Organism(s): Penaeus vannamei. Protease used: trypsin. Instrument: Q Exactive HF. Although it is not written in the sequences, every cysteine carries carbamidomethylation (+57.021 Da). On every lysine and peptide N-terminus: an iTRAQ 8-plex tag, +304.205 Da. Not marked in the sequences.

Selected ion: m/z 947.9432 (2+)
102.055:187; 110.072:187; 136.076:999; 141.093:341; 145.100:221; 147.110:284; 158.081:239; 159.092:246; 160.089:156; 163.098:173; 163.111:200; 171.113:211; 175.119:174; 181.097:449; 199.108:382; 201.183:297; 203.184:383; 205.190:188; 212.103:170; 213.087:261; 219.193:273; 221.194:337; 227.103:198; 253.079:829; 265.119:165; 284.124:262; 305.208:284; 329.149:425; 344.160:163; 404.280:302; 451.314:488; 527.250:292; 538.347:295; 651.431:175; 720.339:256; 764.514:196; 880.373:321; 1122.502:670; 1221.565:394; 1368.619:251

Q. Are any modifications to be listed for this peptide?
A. None to report.

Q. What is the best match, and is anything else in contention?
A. GNEDCLEVFPTYF [almost certain]

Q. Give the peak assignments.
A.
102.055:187 [Imm-E]; 110.072:187 [unassigned]; 136.076:999 [Imm-Y]; 141.093:341 [unassigned]; 145.100:221 [unassigned]; 147.110:284 [unassigned]; 158.081:239 [unassigned]; 159.092:246 [unassigned]; 160.089:156 [unassigned]; 163.098:173 [unassigned]; 163.111:200 [unassigned]; 171.113:211 [unassigned]; 175.119:174 [unassigned]; 181.097:449 [unassigned]; 199.108:382 [unassigned]; 201.183:297 [unassigned]; 203.184:383 [unassigned]; 205.190:188 [unassigned]; 212.103:170 [unassigned]; 213.087:261 [unassigned]; 219.193:273 [unassigned]; 221.194:337 [unassigned]; 227.103:198 [unassigned]; 253.079:829 [unassigned]; 265.119:165 [unassigned]; 284.124:262 [unassigned]; 305.208:284 [unassigned]; 329.149:425 [y(2)]; 344.160:163 [unassigned]; 404.280:302 [unassigned]; 451.314:488 [unassigned]; 527.250:292 [y(4)]; 538.347:295 [unassigned]; 651.431:175 [unassigned]; 720.339:256 [b(4)]; 764.514:196 [unassigned]; 880.373:321 [b(5)]; 1122.502:670 [b(7)]; 1221.565:394 [b(8)]; 1368.619:251 [b(9)]

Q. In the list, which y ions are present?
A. y2 and y4.

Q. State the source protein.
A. C-type lectin 3 (C7M84_005708, A0A423TH01), residues 124 to 136.

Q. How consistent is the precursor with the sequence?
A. The calculated m/z equals 947.9454; accordingly, the error equals -2.3 ppm.

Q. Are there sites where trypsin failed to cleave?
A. Missed cleavages: none.